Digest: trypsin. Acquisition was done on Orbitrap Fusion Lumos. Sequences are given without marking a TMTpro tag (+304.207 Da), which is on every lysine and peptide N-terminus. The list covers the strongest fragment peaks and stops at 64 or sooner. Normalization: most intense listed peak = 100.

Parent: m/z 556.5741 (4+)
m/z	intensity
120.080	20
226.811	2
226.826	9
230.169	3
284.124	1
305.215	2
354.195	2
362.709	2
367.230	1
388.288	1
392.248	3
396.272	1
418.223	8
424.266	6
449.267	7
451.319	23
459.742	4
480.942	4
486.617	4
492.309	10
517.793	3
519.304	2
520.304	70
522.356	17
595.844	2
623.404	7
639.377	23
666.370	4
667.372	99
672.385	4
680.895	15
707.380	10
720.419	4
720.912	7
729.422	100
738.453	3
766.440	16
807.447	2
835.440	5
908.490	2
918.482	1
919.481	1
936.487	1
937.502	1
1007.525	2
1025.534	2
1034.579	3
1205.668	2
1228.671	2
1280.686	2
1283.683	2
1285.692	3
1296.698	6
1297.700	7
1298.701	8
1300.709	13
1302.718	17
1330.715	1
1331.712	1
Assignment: SGAFVPGIRPGEQTAK (near certain)
Formula: C87[13C]14H165N23[15N]4O28
Error: +0.2 ppm
Share of listed intensity explained: 77%
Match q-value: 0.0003
Measured neutral mass: 2222.267 Da
Stretches of unproven order: G7-I8, P10-G11, E12-Q13
Peak annotations:
- 451.319: y1
- 522.356: y2
- 623.404: y3
- 1034.579: y7
- 517.793: y7(2+)
- 595.844: y8(2+)
- 680.895: y10(2+)
- 729.422: y11(2+)
- 486.617: y11(3+)
- 392.248: b1
- 449.267: b2
- 520.304: b3
- 667.372: b4
- 766.440: b5
- 672.385: b11(2+)
- 367.230: y4-H2O(2+)
- 720.419: y11-H2O(2+)
- 720.912: y11-NH3(2+)
- 492.309: a3
- 639.377: a4
- 284.124: int PGE
- 424.266: int PGIR
- 120.080: imm. F
- 305.215: intact tag